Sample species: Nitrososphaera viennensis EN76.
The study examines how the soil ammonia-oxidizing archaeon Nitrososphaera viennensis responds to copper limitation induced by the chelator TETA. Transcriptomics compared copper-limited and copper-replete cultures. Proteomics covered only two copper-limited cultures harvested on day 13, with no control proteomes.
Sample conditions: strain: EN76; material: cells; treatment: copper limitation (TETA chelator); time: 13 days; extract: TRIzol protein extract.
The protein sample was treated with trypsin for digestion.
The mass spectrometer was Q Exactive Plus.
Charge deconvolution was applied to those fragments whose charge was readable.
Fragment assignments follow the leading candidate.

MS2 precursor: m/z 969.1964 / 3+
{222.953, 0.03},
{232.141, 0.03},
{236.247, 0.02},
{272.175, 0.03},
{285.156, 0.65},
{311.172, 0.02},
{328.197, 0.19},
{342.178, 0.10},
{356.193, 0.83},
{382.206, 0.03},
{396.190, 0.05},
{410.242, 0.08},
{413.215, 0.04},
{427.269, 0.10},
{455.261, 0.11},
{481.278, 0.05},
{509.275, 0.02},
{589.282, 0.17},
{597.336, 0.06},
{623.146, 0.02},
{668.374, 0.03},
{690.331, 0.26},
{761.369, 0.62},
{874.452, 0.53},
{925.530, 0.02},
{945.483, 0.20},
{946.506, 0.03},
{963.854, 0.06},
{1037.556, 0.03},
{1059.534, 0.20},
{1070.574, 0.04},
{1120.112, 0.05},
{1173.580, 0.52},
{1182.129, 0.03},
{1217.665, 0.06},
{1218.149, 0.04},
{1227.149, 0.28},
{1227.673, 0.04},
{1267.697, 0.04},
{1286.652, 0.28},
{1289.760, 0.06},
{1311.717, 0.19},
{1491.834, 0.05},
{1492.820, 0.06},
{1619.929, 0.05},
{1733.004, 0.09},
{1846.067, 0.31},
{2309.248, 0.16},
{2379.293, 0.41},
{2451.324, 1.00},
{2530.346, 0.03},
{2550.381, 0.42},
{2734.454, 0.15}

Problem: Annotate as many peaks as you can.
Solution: y2+ at 232.141; y5+ at 589.282; y6+ at 690.331; y7+ at 761.369; y8+ at 874.452; y9+ at 945.483; y10+ at 1059.534; y11+ at 1173.580; y12+ at 1286.652; y22+ at 2309.248; y24+ at 2451.324; y25+ at 2550.381; b3+ at 285.156; b4+ at 356.193; b5+ at 455.261; b7+ at 597.336; b8+ at 668.374; b14+ at 1289.760; b16+ at 1491.834; b17+ at 1619.929; b18+ at 1733.004; y23-NH3++ at 1182.129; b6-NH3+ at 509.275; a4+ at 328.197; a5+ at 427.269; LNN internal at 342.178; LNNA internal at 413.215

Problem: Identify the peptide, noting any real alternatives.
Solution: {"GINAVAAAVRPGIVSDKLNNAIATGNWGR": "99%"}

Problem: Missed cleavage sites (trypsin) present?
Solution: Missed cleavage count: 1; located after K17.

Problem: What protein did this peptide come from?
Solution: DNA-directed RNA polymerase subunit beta (rpoB, A0A060HG39), residues 345 to 373.

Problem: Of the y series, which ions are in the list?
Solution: y2, y5, y6, y7, y8, y9, y10, y11, y12, y22, y24 and y25.